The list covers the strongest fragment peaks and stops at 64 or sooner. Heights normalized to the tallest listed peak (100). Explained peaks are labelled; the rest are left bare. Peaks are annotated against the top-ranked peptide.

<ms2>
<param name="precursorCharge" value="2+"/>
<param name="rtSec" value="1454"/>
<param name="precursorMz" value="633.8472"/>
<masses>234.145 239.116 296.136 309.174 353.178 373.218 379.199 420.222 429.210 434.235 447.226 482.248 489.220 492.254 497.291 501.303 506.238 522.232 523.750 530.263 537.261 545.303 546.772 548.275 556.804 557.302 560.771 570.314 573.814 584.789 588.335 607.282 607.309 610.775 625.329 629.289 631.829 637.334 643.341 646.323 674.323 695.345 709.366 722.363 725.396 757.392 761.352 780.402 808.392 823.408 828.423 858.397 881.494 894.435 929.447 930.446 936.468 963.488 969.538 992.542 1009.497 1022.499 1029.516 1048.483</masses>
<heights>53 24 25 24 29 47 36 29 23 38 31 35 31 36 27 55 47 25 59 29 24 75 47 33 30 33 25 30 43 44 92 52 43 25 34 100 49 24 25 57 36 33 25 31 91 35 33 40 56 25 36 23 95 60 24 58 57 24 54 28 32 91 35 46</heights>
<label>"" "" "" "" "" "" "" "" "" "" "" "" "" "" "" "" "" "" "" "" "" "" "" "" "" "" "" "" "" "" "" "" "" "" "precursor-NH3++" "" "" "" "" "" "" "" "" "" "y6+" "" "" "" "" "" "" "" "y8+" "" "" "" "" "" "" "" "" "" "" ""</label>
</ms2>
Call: SAGGIGVSVHNIR (60%); other (40%)
Measured neutral mass: 1265.680 Da

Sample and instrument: Origin (species): Arabidopsis thaliana. Conditions of this sample: extract: IgG bead affinity purification, in-gel tryptic digest. Proteolytic enzyme: trypsin. Run on maXis.